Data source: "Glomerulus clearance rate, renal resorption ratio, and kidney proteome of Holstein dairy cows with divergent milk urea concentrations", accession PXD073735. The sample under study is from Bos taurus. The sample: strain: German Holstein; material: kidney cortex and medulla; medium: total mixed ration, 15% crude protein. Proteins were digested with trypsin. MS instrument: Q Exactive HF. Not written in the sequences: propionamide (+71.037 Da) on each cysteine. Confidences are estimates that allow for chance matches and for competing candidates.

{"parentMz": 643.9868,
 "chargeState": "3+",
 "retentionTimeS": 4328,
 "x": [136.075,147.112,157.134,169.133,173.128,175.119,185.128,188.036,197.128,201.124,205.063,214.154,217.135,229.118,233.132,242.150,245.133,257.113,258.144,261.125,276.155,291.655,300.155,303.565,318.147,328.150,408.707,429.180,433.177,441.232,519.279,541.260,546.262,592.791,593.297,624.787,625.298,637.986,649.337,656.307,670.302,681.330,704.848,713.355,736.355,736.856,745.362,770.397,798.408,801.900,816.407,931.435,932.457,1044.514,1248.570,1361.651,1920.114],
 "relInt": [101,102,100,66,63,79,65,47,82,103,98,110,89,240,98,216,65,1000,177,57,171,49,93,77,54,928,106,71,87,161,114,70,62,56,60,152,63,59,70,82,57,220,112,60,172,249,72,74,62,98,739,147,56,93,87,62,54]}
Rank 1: [Formyl]-DLAIQLGM[Oxidation]LDPAEKDEK
ID confidence: 85%
Formula: C82H136N20O31S
Matched intensity: 83%
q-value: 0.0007
Order not fixed by the main ion series: D1-L2, G7-M8, P11-E13
Ion assignments:
147.112: y1
276.155: y2
519.279: y4
816.407: y7
408.707: y7^2
931.435: y8
1044.514: y9
1248.570: y11
624.787: y11^2
1361.651: y12
681.330: y12^2
745.362: y13^2
801.900: y14^2
257.113: b2
328.150: b3
441.232: b4
770.397: b14^2
258.144: y2-H2O
798.408: y7-H2O
592.791: y11-CH4SO^2
649.337: y12-CH4SO^2
736.355: y13-H2O^2
736.856: y13-NH3^2
229.118: a2
300.155: a3
637.986: precursor-H2O^3
157.134: internal LA-CO
185.128: internal LA
205.063: internal GM[Oxidation]
214.154: internal IQ-CO
233.132: internal M[Oxidation]L-CO
242.150: internal IQ
261.125: internal M[Oxidation]L
318.147: internal LGM[Oxidation]
433.177: internal GM[Oxidation]LD
541.260: internal PAEKD
670.302: internal PAEKDE
593.297: y11-CH4SO^2 iso1